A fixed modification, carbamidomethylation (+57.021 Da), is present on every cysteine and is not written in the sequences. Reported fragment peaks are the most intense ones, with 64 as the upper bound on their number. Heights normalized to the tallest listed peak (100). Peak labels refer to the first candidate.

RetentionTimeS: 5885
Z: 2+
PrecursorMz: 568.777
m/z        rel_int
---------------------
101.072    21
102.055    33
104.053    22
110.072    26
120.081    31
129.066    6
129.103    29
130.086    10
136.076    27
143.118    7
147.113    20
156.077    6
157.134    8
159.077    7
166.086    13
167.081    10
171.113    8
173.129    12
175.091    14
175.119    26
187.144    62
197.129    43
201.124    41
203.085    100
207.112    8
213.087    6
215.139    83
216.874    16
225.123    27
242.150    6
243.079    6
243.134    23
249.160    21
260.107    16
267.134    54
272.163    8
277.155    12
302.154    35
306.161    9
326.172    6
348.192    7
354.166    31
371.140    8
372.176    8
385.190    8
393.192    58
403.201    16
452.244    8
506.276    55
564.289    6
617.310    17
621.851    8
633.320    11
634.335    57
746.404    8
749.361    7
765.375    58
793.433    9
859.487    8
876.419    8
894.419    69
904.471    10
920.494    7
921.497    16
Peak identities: y1 = 175.119 | y2 = 306.161 | y3 = 393.192 | y4 = 506.276 | y5 = 634.335 | y6 = 765.375 | y7 = 894.419 | b2 = 243.134 | b3 = 372.176 | y5-NH3 = 617.310 | b2-H2O = 225.123 | b3-H2O = 354.166 | a1 = 102.055 | a2 = 215.139 | internal IS-CO = 173.129 | internal IS = 201.124 | internal QI = 242.150 | internal MQ = 260.107 | Q immonium = 101.072 | M immonium = 104.053
First choice: ELEMQISMR (0.99)
Mods: none
Monoisotopic mass: 1135.5366 Da
Precursor neutral mass: 1135.539 Da
Order taken from the database: E1-L2

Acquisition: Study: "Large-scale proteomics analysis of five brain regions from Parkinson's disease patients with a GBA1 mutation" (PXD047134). The material is from Homo sapiens. The sample: material: brain tissue; clinical group: idiopathic Parkinson's disease. Digestion was done with trypsin. Tandem mass spectra were obtained on Q Exactive HF by means of HCD fragmentation.